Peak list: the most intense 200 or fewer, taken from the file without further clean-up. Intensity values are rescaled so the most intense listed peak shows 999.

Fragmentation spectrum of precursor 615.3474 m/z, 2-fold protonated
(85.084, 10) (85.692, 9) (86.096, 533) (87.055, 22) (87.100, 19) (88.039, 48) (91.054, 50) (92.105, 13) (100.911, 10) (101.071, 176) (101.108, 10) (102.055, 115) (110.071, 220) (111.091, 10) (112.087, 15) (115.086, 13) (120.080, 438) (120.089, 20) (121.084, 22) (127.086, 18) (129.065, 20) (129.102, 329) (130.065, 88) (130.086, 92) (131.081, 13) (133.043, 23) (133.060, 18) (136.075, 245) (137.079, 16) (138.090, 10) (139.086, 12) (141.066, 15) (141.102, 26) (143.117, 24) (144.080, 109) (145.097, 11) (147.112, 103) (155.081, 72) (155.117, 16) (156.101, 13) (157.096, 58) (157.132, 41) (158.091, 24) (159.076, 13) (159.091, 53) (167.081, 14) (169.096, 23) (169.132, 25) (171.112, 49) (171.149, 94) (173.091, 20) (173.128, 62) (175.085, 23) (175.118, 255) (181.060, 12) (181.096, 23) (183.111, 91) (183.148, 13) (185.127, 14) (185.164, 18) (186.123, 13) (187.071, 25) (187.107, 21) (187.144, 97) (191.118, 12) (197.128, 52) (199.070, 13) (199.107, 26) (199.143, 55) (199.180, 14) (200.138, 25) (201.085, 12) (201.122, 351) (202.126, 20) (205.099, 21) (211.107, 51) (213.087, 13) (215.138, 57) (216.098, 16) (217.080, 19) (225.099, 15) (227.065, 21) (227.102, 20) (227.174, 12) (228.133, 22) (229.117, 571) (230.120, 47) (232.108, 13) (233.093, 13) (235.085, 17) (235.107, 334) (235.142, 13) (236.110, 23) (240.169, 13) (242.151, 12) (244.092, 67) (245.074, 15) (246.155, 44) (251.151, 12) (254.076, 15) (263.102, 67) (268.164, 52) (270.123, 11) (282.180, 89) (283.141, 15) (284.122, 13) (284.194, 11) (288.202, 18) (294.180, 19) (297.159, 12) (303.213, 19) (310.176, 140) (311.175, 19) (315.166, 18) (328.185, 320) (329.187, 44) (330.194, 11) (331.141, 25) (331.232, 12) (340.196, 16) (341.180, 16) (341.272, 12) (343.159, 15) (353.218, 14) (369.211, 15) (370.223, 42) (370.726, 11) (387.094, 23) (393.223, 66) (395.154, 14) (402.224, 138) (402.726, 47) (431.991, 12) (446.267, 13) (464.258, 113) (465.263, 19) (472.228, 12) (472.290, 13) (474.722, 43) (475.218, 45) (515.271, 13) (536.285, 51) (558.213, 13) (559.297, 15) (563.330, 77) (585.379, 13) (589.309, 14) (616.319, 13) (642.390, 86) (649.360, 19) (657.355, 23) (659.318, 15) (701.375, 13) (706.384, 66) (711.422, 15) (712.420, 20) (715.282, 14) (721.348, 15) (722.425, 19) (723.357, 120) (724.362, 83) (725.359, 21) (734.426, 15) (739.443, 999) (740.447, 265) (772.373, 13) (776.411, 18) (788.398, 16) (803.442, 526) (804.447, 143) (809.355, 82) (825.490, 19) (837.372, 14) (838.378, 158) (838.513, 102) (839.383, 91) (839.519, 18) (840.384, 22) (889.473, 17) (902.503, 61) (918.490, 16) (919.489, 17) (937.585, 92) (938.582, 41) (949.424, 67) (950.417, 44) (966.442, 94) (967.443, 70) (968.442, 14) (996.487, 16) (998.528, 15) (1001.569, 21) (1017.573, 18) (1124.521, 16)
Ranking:
1) EVVVPGLTIM[+15.9949]R - near certain, 99%
Chemical formula: C54H96N14O16S
Precursor error: -3.8 ppm
Source protein: phytanoyl-CoA dioxygenase (MEDL_18002, A0A8S3R9S9)
Protein's organism: Mytilus edulis
Neutral mass: 1228.680 Da
Order not shown by the fragments: E1-V2, T8-M10
Ion assignments: 175.118 is y1 +R; 536.285 is y4 +TIM[+15.9949]; 649.360 is y5 +L; 706.384 is y6 +G; 803.442 is y7 +P; 402.224 is y7^2; 902.503 is y8 +V; 1001.569 is y9 +V; 229.117 is b2 +EV; 328.185 is b3 +V; 158.091 is y1-NH3; 642.390 is y6-CH4SO; 739.443 is y7-CH4SO; 370.223 is y7-CH4SO^2; 393.223 is y7-H2O^2; 838.513 is y8-CH4SO; 937.585 is y9-CH4SO; 211.107 is b2-H2O; 310.176 is b3-H2O; 102.055 is a1; 201.122 is a2; 268.164 is internal PGL; 353.218 is internal VVPG; 369.211 is internal PGLT; 86.096 is imm(L/I); 112.087 is imm(R-NH3); 87.100 is imm(L/I) M+1; 202.126 is a2 M+1; 230.120 is b2 M+1; 329.187 is b3 M+1; 330.194 is b3 M+2; 370.726 is y7-CH4SO^2 M+1; 402.726 is y7^2 M+1; 740.447 is y7-CH4SO M+1; 804.447 is y7 M+1; 839.519 is y8-CH4SO M+1; 938.582 is y9-CH4SO M+1

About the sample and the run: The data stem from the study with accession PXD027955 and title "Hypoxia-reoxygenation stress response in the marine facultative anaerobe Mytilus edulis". The biological material was derived from Mytilus edulis. Sample conditions: material: digestive gland mitochondria; extract: phosphoprotein enrichment; treatment: normoxic control. The proteins had been digested by trypsin. What were the spectra measured on? Q Exactive.